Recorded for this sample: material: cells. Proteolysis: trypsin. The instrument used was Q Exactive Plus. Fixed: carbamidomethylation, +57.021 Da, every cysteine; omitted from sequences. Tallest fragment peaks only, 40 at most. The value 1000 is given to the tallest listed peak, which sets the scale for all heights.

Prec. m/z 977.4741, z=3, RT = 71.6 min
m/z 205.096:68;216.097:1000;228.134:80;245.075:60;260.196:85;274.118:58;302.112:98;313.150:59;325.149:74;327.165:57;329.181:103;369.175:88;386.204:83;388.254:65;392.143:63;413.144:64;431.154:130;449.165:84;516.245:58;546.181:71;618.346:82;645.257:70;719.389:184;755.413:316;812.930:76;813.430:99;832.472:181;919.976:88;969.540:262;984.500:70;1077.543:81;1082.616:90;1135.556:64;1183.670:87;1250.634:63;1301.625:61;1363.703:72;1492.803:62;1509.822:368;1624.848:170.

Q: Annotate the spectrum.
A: internal GF (205.096), b2 (216.097), internal NI (228.134), internal ED (245.075), y2 (260.196), internal DW-CO (274.118), internal DW (302.112), internal PTQ (327.165), b3 (329.181), b4-NH3 (369.175), b4 (386.204), y3 (388.254), internal FED (392.143), internal EDW-H2O (413.144), internal EDW (431.154), internal GFED (449.165), b5-NH3 (516.245), internal DWED (546.181), y5 (618.346), y6 (719.389), y13++ (755.413), y14++ (812.930), y14++ isotope (813.430), y7 (832.472), y16++ (919.976), y8 (969.540), y17++ (984.500), y18++ (1077.543), y9 (1082.616), y10 (1183.670), y22++ (1301.625), y13-NH3 (1492.803), y13 (1509.822), y14 (1624.848)

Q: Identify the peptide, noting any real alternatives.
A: TNIGFEDWEDVDPTQTLHLTTEQLK
Chance of being right: 0.99

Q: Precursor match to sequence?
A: Referenced to the computed m/z of 977.4733, the error is +0.8 ppm.

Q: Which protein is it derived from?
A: PITH domain-containing protein (PTTT1_LOCUS5019, A0A8J9X1C1), residues 29 to 53.

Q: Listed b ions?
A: b2, b3 and b4.

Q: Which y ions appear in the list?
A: y2, y3, y5, y6, y7, y8, y9, y10, y13, y14, y16, y17, y18 and y22.